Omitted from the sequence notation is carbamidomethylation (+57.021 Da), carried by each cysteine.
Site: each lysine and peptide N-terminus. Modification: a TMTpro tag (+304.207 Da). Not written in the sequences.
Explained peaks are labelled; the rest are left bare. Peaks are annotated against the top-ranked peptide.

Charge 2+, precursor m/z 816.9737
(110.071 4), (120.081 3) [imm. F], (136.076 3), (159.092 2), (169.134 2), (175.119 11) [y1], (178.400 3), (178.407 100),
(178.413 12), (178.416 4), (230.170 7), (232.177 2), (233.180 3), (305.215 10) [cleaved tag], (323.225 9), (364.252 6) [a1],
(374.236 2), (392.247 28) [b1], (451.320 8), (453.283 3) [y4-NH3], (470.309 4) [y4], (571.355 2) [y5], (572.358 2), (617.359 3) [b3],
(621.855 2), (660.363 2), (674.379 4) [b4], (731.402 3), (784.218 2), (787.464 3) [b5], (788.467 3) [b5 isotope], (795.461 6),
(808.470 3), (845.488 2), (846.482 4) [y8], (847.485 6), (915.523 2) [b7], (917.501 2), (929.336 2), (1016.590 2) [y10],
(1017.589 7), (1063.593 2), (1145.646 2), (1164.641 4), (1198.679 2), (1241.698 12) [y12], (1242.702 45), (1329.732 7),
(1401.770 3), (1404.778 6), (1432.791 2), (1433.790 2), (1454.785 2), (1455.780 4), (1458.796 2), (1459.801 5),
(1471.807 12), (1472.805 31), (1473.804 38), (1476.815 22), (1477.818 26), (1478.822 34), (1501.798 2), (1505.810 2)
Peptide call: SPQGLGAFTPVVR
Confidence: very strong, 99%
Modifications: only the fixed ones | Elemental formula: C68[13C]7H122N18[15N]2O20 | Share of listed intensity explained: 18% | Cleavages seen: 8 of 12 | Protein match: Receptor-type tyrosine-protein phosphatase S (PTPRS, Q13332) | Protein positions: 598-610 | Organism: Homo sapiens | Observed mass: 1631.933 Da | Stretches of unproven order: P2-Q3, G6-A7, P10-V12

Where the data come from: Organism: Homo sapiens. Digestion was done with trypsin. Fragment spectra were generated by HCD and measured on Orbitrap Fusion Lumos.